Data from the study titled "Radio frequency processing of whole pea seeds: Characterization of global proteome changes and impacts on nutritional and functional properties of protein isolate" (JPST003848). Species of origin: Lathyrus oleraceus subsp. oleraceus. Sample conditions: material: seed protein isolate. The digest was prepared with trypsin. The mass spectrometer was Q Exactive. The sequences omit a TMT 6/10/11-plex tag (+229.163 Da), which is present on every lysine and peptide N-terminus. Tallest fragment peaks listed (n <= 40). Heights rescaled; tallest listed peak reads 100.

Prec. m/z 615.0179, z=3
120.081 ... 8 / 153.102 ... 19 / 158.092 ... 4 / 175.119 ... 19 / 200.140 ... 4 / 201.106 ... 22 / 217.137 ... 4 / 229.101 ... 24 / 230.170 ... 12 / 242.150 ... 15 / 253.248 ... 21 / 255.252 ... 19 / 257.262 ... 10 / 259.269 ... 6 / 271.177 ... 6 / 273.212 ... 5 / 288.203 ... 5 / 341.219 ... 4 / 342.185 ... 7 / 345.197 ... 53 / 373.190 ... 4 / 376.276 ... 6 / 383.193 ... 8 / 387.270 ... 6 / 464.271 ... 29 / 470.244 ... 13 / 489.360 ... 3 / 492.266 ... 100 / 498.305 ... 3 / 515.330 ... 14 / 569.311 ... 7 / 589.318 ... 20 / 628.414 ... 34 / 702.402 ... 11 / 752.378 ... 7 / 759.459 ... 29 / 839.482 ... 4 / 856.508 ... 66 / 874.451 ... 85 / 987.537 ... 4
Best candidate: DFPLGDLPMLQVLR
Confidence in the match: firm, 99%
Modifications: only the fixed ones; Elemental formula: C82[13C]4H140N19[15N]O22S; Precursor error: +2.3 ppm; Intensity explained: 85%; Protein match: Imidazole glycerol phosphate synthase hisHF (KIW84_054929, A0A9D4WXC4); Species: Pisum sativum; Precursor neutral mass: 1842.032 Da
Annotation: imm(F) 120.081; y1-NH3 158.092; y1 175.119; internal PM-CO 201.106; internal PM 229.101; cleaved tag 230.170; internal LQ 242.150; y2-NH3 271.177; y2 288.203; internal LQV 341.219; internal LPM 342.185; b1 345.197; internal MLQ 373.190; internal PLGD 383.193; y3 387.270; a2 464.271; internal PMLQ 470.244; b2 492.266; y4-NH3 498.305; y4 515.330; internal PMLQV 569.311; b3 589.318; y5 628.414; b4 702.402; y6 759.459; y7-NH3 839.482; y7 856.508; b6 874.451; b7 987.537